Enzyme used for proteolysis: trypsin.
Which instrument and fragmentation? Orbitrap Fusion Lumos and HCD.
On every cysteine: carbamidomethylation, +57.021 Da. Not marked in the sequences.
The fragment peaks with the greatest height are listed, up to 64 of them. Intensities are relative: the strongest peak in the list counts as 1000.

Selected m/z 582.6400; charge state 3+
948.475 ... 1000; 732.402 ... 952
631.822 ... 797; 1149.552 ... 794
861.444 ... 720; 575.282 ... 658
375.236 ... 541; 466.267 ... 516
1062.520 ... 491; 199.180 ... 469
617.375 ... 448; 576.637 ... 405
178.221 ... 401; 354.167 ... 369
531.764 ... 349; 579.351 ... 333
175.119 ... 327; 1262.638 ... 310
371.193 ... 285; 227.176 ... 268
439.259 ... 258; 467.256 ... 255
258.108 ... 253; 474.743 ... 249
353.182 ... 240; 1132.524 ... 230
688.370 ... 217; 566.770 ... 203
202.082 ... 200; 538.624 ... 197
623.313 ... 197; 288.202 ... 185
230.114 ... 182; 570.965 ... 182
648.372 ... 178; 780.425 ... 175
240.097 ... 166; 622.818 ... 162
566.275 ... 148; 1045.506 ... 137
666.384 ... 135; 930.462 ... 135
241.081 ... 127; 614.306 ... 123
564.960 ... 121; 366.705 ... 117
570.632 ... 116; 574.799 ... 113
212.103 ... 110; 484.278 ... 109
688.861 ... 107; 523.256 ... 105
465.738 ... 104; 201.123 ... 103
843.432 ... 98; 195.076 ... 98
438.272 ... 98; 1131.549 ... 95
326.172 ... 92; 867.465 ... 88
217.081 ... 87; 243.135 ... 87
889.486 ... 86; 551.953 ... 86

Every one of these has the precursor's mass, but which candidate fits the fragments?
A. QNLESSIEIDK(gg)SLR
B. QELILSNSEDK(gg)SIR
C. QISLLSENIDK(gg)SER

Candidate B.

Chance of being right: 99%
Fragment matches:
175.119,y1
288.202,y2
375.236,y3
617.375,y4
732.402,y5
366.705,y5^2+
861.444,y6
948.475,y7
474.743,y7^2+
1062.520,y8
531.764,y8^2+
1149.552,y9
575.282,y9^2+
1262.638,y10
631.822,y10^2+
688.370,y11^2+
258.108,b2
371.193,b3
484.278,b4
843.432,y6-H2O
930.462,y7-H2O
465.738,y7-H2O^2+
1131.549,y9-H2O
1132.524,y9-NH3
566.275,y9-H2O^2+
566.770,y9-NH3^2+
622.818,y10-H2O^2+
623.313,y10-NH3^2+
240.097,b2-H2O
241.081,b2-NH3
353.182,b3-H2O
354.167,b3-NH3
466.267,b4-H2O
467.256,b4-NH3
579.351,b5-H2O
666.384,b6-H2O
780.425,b7-H2O
867.465,b8-H2O
230.114,a2
576.637,p-H2O^3+
199.180,internal LI-CO
201.123,internal LS
202.082,internal SN
217.081,internal SE
227.176,internal LI
243.135,internal EL